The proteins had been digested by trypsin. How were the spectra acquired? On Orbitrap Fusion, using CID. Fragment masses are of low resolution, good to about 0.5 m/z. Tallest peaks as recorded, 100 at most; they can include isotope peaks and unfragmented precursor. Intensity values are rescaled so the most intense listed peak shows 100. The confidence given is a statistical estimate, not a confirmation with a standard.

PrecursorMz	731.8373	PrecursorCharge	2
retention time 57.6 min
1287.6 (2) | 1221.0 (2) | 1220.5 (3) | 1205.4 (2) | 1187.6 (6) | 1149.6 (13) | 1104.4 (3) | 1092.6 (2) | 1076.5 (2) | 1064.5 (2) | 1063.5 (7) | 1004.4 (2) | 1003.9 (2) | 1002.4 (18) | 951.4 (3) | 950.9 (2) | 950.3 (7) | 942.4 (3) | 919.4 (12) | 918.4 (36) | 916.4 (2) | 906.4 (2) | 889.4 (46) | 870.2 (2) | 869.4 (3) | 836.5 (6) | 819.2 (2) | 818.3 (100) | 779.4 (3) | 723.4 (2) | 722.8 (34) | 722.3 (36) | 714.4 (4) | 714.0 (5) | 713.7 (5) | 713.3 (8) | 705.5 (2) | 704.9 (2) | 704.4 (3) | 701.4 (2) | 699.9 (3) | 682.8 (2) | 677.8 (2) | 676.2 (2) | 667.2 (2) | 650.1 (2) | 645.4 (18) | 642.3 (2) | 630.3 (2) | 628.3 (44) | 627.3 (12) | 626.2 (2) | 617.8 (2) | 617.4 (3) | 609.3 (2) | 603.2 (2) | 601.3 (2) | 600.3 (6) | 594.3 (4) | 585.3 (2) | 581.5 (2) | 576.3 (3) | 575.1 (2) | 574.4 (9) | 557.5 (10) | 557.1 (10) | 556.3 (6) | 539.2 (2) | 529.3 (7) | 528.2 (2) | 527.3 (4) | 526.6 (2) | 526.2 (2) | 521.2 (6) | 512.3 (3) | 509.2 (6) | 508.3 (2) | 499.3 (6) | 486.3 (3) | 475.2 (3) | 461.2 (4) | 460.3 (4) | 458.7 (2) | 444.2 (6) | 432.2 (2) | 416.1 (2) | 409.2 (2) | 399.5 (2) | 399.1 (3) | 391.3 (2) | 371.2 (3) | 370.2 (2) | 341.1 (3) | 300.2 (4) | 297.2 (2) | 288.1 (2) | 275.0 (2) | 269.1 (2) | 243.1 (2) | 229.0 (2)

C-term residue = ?
Arginine (R)

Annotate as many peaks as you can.
m/z 818.3: y7
m/z 889.4: y8
m/z 628.3: b7-NH3
m/z 722.8: p-H2O^2+
m/z 645.4: b7
m/z 1002.4: y9
m/z 1149.6: y10
m/z 627.3: b7-H2O
m/z 557.1: b6-NH3
m/z 574.4: b6
m/z 444.2: b5-NH3
m/z 521.2: y4
m/z 556.3: b6-H2O
m/z 461.2: b5
m/z 942.4: b10
m/z 617.4: a7
m/z 1220.5: y11
m/z 297.2: b4-NH3
m/z 819.2: y7 M+1

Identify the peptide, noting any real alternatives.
{"ANGAFLAPAEGC[+57.0215]ER": "99%"}

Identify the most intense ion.
It is y7 at m/z 818.3: the last 7 residues (PAEGCER), charge 1+.